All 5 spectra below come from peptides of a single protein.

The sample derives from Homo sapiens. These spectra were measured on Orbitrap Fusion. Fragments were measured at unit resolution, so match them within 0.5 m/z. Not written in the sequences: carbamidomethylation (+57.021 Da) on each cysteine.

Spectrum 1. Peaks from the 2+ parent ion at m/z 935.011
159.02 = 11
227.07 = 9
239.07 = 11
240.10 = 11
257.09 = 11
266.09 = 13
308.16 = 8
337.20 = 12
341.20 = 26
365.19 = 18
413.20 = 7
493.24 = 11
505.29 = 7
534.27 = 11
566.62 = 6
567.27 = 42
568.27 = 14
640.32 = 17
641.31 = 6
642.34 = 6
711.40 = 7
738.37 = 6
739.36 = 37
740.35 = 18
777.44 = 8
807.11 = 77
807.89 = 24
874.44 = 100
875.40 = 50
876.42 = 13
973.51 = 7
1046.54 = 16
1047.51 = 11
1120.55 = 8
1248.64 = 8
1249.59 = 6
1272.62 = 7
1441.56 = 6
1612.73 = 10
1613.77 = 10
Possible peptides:
1) QQPPAVQFVPPLPEWK(+8)	99%
Interpreted peaks: y2 (341.20), y4 (567.27), y6 (777.44), y7 (874.44), y8 (973.51), y9 (1120.55), y10 (1248.64), y14 (1612.73), y14++ (807.11), b2 (257.09), b2-H2O (239.07), b3-NH3 (337.20), b5-NH3 (505.29), immonium W (159.02), y4 13C (568.27), y7 13C (875.40), y10 13C (1249.59), y14 13C (1613.77)

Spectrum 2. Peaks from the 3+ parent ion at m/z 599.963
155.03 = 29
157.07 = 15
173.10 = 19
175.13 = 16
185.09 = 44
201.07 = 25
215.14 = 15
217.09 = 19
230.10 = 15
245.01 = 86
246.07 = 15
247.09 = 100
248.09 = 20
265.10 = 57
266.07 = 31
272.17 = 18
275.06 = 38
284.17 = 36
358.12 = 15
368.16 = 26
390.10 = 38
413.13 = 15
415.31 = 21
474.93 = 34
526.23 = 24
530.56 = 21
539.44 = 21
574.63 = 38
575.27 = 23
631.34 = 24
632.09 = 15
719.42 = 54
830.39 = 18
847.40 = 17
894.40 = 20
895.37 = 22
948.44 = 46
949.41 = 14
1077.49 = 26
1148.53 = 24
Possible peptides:
1) EYDELAETQGK(+8)LEEK(+8)	99%
Interpreted peaks: y1 (155.03), y2 (284.17), y3 (413.13), y4 (526.23), y6 (719.42), y7 (847.40), y8 (948.44), y8++ (474.93), y9 (1077.49), y9++ (539.44), y10 (1148.53), y10++ (574.63), y11++ (631.34), y7-NH3 (830.39), b2-H2O (275.06), b3-H2O (390.10), b5-H2O (632.09), a2 (265.10), y7-H2O++ or y11-H2O+++ (415.31), y8 13C (949.41)

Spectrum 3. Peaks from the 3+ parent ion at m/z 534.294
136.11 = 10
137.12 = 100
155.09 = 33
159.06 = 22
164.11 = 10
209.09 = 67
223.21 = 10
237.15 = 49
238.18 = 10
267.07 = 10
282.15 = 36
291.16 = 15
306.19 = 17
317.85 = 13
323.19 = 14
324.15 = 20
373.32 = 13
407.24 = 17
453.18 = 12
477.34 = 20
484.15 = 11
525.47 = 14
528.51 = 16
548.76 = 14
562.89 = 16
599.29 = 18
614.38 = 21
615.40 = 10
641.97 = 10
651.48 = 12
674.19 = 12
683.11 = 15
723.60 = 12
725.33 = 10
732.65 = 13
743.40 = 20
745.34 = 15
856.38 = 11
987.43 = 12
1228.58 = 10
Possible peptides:
1) HVK(+8)DEQIEHWK(+8)K(+8)	99%
Interpreted peaks: y1 (155.09), y2 (291.16), y3 (477.34), y4 (614.38), y5 (743.40), y6 (856.38), y9 (1228.58), y10++ (683.11), y11++ (732.65), b2 (237.15), b6 (745.34), b8 (987.43), b9++ (562.89), y1-H2O (137.12), y5-H2O (725.33), b5-H2O (599.29), a2 (209.09), b3 or b6++ (373.32), y8-NH3++ or y8-H2O++ (548.76), y11-H2O++ or b11++ (723.60), precursor-H2O+++ (528.51), immonium W (159.06), y4 13C (615.40)

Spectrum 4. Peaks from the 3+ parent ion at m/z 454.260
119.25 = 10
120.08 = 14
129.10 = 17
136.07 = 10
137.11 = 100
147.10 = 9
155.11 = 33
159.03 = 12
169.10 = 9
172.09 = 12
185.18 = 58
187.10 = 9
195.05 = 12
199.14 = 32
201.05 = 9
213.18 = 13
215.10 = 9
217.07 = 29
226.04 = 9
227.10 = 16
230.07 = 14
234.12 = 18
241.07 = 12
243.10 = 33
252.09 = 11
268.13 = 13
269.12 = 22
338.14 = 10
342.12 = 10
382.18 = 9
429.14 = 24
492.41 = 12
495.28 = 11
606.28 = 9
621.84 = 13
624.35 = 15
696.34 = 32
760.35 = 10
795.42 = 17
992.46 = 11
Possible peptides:
1) TQEELK(+8)ELLNK(+8)	99%
Interpreted peaks: y1 (155.11), y2 (269.12), y3 (382.18), y4 (495.28), y5 (624.35), y6 (760.35), b2 (230.07), y1-H2O (137.11), y2-NH3 (252.09), b3-NH3 (342.12)

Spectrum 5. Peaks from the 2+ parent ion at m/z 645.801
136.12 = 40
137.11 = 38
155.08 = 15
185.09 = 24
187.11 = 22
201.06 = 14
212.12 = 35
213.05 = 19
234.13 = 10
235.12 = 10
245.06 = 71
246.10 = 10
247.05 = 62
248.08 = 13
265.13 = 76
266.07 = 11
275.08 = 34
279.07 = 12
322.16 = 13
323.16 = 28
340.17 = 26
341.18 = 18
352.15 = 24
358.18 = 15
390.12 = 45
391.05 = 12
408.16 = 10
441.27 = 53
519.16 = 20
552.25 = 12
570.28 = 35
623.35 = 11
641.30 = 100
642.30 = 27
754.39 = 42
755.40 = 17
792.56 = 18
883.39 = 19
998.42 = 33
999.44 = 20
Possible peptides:
1) EYDELAETQGK(+8)	99%
Interpreted peaks: y1 (155.08), y2 (212.12), y3 (340.17), y4 (441.27), y5 (570.28), y6 (641.30), y7 (754.39), y8 (883.39), y9 (998.42), b3 (408.16), y3-H2O (322.16), y3-NH3 (323.16), y5-H2O (552.25), y6-H2O (623.35), b2-H2O (275.08), b3-H2O (390.12), b4-H2O (519.16), a2 (265.13), immonium Y (136.12), b3-H2O 13C (391.05), y6 13C (642.30), y7 13C (755.40), y9 13C (999.44)

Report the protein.
Lysine-specific histone demethylase 1A (KDM1A, O60341).

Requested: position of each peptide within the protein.
HVKDEQIEHWKK (422-433), TQEELKELLNK (437-447), EYDELAETQGK (493-503), EYDELAETQGKLEEK (493-507), QQPPAVQFVPPLPEWK (632-647).

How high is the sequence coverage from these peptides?
Of 852 residues, they cover 54 (6%).